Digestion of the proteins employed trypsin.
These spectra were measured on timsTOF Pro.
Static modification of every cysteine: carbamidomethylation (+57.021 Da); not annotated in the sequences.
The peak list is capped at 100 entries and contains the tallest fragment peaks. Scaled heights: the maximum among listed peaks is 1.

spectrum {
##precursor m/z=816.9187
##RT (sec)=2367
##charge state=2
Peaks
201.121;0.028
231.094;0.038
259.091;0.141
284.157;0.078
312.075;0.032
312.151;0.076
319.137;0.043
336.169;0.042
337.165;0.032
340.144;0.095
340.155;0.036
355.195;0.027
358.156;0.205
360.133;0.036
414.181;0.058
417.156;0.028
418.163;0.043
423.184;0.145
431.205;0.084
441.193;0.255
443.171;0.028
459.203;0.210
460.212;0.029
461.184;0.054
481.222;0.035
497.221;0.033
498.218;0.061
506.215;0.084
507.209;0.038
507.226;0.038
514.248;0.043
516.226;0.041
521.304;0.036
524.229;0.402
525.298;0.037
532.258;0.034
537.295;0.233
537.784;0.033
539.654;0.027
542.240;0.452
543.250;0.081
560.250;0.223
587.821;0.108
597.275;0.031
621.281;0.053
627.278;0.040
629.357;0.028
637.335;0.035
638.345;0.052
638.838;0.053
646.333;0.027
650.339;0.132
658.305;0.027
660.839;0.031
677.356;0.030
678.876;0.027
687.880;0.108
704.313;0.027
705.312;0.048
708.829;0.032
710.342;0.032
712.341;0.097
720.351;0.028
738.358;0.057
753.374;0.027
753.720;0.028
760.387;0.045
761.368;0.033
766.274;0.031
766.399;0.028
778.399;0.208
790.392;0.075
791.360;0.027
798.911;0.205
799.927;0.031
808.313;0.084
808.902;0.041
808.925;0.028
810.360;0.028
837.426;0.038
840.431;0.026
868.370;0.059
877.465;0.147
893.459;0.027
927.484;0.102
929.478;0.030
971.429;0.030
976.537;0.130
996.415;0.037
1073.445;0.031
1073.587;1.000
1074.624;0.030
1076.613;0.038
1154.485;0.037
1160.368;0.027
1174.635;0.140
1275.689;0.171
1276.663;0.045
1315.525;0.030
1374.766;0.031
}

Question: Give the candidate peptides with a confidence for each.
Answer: EEVTTPVVQEGFAVK (0.99)

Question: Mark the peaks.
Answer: y5 = 521.30, y6 = 650.34, y7 = 778.40, y8 = 877.47, y9 = 976.54, y10 = 1073.59, y10^2 = 537.30, y11 = 1174.64, y11^2 = 587.82, y12 = 1275.69, y12^2 = 638.35, y13 = 1374.77, y13^2 = 687.88, b2 = 259.09, b3 = 358.16, b4 = 459.20, b5 = 560.25, y7-H2O = 760.39, y7-NH3 = 761.37, y13-H2O^2 = 678.88, b3-H2O = 340.16, b4-H2O = 441.19, b5-H2O = 542.24, b7-H2O = 738.36, b8-H2O = 837.43, a2 = 231.09, a5 = 532.26, int(VT) = 201.12

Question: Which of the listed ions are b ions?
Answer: b2, b3, b4 and b5.

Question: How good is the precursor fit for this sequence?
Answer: Taking 816.9276 as the calculated m/z, the error equals -10.9 ppm.